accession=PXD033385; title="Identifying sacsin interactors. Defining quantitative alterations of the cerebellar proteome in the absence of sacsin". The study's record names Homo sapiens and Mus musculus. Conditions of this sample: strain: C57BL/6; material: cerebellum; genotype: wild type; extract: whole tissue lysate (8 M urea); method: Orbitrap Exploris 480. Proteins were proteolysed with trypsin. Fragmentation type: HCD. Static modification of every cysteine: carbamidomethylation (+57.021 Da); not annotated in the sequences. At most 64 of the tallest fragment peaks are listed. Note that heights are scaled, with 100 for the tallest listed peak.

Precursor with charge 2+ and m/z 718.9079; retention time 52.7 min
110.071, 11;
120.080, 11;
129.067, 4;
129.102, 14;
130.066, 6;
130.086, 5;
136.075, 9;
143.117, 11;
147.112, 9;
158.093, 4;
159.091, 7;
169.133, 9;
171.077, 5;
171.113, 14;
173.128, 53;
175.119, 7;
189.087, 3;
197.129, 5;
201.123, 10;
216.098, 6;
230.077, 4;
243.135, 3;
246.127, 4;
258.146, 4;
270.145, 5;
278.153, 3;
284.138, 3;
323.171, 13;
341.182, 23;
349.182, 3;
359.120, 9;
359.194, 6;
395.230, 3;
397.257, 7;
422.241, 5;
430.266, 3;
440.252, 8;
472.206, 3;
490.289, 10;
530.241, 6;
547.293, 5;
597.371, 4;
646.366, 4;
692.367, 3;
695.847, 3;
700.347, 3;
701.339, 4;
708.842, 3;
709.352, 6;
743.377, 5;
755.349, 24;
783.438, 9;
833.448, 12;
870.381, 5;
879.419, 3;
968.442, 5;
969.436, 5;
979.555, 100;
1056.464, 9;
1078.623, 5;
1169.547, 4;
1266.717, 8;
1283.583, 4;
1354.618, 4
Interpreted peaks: y(9)+ = 979.555, internal TV-CO = 173.128, b(4)-H2O+ = 341.182, b(2)+ = 171.113, y(1)-H2O+ = 129.102, imm H = 110.071, a(2)+ = 143.117, internal TV = 201.123, y(9)++ = 490.289, internal VP-CO = 169.133, y(1)+ = 147.112, y(7)+ = 783.438, b(5)-H2O+ = 440.252, y(12)+ = 1266.717, y(3)+ = 397.257, b(4)+ = 359.194, y(10)+ = 1078.623, y(1)-NH3+ = 130.086, internal VP = 197.129, internal ST-H2O = 171.077, y(5)+ = 597.371, b(3)+ = 258.146, internal ST = 189.087
Proposed peptide: AVSTVPVADSLHLK [confident, 99%]
Formula: C64H109N17O20; Calculated mass: 1435.8035 Da; Matched intensity: 59%; Bonds covered: 8 of 13; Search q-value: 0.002; Neutral mass: 1435.801 Da; Stretches of unproven order: A1-V2, P6-V7, A8-D9, S10-L11, H12-L13